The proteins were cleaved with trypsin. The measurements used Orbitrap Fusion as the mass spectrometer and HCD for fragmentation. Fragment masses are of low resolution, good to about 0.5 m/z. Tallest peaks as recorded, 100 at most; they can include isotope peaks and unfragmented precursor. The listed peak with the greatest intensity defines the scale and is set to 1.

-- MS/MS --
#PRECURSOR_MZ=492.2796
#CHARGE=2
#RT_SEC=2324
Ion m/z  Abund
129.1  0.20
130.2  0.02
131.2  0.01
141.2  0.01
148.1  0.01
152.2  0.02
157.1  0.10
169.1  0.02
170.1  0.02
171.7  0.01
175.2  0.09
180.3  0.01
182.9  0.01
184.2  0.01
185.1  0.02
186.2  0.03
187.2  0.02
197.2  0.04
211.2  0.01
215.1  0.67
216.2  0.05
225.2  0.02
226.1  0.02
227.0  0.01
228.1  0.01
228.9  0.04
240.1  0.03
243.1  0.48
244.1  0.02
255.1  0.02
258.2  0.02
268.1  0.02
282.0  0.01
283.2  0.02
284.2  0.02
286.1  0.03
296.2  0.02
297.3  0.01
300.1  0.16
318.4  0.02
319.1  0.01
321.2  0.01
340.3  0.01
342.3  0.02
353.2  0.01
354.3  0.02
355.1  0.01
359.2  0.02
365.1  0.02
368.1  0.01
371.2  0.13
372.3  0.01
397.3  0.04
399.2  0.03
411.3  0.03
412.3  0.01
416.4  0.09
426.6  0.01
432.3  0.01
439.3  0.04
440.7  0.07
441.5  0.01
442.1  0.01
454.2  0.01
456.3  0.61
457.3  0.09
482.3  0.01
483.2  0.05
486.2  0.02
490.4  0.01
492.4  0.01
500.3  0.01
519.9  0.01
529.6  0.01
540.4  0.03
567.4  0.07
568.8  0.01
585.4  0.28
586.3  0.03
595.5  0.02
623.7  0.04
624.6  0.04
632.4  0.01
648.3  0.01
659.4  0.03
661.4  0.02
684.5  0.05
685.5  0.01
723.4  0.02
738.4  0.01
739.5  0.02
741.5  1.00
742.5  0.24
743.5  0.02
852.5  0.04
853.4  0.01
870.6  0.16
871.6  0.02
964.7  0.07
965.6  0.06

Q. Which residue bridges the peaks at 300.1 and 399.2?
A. Peak-to-peak difference 99.1; matches valine (V), residue mass 99.1.

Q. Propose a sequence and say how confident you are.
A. LEGVEPAIR
Conf.: secure
Also possible: none close

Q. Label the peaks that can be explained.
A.
m/z 157.1: y1-H2O
m/z 175.2: y1
m/z 215.1: a2
m/z 228.9: y4^2
m/z 243.1: b2
m/z 300.1: b3
m/z 359.2: y3
m/z 371.2: y7^2 or a4
m/z 399.2: b4
m/z 439.3: y4-NH3
m/z 456.3: y4
m/z 457.3: y4 isotope
m/z 567.4: y5-H2O
m/z 585.4: y5
m/z 586.3: y5 isotope
m/z 684.5: y6
m/z 685.5: y6 isotope
m/z 741.5: y7
m/z 742.5: y7 isotope
m/z 852.5: y8-H2O
m/z 853.4: y8-H2O isotope
m/z 870.6: y8
m/z 871.6: y8 isotope

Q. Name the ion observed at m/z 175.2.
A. m/z 175.2 represents y1, namely the last residue (R), charge 1+.

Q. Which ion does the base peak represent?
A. mz=741.5; ion=y7; description=the last 7 residues (GVEPAIR), charge 1+

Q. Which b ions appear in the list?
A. b2, b3 and b4.